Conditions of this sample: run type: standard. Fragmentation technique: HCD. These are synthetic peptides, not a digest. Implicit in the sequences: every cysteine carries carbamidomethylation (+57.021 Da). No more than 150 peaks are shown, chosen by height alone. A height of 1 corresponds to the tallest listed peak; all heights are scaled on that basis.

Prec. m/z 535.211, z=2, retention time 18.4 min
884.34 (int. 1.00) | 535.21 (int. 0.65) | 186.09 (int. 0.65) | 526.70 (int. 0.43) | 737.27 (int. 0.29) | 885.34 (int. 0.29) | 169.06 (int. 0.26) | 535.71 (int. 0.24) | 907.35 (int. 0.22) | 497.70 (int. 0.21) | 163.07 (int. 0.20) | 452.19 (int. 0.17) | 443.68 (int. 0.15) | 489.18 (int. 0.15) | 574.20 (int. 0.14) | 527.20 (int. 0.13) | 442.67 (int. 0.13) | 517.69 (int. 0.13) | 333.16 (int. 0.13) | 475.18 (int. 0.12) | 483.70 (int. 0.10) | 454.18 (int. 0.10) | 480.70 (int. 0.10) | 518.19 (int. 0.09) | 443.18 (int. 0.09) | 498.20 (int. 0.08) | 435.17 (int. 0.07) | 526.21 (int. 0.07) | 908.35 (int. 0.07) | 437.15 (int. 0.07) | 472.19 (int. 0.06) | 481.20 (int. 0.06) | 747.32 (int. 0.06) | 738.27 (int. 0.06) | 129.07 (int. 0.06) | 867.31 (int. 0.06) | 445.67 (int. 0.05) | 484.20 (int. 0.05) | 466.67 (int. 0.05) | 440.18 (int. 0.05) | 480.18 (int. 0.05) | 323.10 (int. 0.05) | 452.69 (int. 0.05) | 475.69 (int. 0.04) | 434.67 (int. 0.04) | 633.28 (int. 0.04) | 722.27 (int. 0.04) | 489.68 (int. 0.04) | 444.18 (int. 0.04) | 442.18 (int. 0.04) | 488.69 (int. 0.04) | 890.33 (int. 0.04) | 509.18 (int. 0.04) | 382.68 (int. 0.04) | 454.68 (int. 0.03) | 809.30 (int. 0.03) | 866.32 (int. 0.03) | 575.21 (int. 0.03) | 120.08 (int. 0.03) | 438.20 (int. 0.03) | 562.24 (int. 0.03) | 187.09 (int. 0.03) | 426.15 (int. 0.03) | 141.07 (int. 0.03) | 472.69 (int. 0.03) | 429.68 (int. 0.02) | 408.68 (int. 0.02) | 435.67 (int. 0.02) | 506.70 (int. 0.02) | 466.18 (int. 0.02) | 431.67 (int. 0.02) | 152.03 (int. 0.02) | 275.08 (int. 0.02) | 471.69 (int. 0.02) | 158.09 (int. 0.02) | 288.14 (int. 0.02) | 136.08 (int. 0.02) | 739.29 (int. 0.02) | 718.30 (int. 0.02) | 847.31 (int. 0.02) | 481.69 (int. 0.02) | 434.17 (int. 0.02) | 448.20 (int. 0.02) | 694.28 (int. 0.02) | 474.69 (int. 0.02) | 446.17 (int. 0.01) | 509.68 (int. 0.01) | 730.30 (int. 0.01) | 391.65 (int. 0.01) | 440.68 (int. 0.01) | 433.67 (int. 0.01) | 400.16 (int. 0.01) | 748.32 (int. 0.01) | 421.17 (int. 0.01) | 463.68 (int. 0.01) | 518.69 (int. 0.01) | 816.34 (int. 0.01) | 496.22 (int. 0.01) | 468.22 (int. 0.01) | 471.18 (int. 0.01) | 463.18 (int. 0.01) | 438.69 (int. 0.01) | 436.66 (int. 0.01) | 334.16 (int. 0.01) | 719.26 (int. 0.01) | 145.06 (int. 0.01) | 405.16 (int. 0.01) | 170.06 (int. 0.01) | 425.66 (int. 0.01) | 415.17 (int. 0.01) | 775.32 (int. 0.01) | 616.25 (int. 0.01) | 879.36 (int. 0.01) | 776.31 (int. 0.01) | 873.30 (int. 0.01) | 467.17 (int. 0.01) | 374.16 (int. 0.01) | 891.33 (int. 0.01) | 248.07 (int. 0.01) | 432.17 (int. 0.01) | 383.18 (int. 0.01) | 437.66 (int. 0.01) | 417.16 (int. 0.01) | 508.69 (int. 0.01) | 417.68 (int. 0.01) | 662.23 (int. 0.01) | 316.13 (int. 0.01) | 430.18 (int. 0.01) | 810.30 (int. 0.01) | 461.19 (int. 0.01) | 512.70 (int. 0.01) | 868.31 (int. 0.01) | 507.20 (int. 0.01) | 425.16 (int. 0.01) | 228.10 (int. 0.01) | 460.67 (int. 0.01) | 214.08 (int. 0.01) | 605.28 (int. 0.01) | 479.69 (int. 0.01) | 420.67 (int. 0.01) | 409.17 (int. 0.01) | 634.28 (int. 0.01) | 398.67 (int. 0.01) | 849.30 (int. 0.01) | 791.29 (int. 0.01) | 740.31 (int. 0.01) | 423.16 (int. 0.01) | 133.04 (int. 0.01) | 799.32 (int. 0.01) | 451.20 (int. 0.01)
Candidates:
* GQFYHNCSG [99%]
Modified residues: only the fixed ones
Formula: C45H60N14O15S
Theoretical neutral mass: 1068.4083 Da
Explained intensity: 71%
Backbone bonds with an ion: 8 of 8
Measured neutral mass: 1068.407 Da
Peak assignments:
m/z 163.07: y2
m/z 323.10: y3
m/z 437.15: y4
m/z 574.20: y5
m/z 737.27: y6
m/z 884.34: y7
m/z 442.67: y7++
m/z 506.70: y8++
m/z 186.09: b2
m/z 333.16: b3
m/z 496.22: b4
m/z 633.28: b5
m/z 747.32: b6
m/z 374.16: b6++
m/z 907.35: b7
m/z 454.18: b7++
m/z 497.70: b8++
m/z 145.06: y2-H2O
m/z 866.32: y7-H2O
m/z 867.31: y7-NH3
m/z 433.67: y7-H2O++
m/z 169.06: b2-NH3
m/z 316.13: b3-NH3
m/z 616.25: b5-NH3
m/z 730.30: b6-NH3
m/z 890.33: b7-NH3
m/z 445.67: b7-NH3++
m/z 488.69: b8-H2O++
m/z 489.18: b8-NH3++
m/z 158.09: a2
m/z 468.22: a4
m/z 605.28: a5
m/z 879.36: a7
m/z 526.21: precursor-H2O++
m/z 526.70: precursor-NH3++
m/z 535.21: precursor++
m/z 248.07: int(CS)
m/z 275.08: int(NC)
m/z 415.17: int(YHN)
m/z 448.20: int(FYH)
m/z 562.24: int(FYHN)
m/z 575.21: int(YHNC)
m/z 120.08: Imm-F
m/z 133.04: Imm-C(cam)
m/z 136.08: Imm-Y
m/z 170.06: b2-NH3 13C
m/z 187.09: b2 13C
m/z 334.16: b3 13C
m/z 446.17: b7-NH3++ 13C
m/z 454.68: b7++ 13C
m/z 489.68: b8-NH3++ 13C
m/z 498.20: b8++ 13C
m/z 507.20: y8++ 13C
m/z 527.20: precursor-NH3++ 13C
m/z 535.71: precursor++ 13C
m/z 634.28: b5 13C
m/z 738.27: y6 13C
m/z 748.32: b6 13C
m/z 868.31: y7-NH3 13C
m/z 885.34: y7 13C
m/z 891.33: b7-NH3 13C
m/z 908.35: b7 13C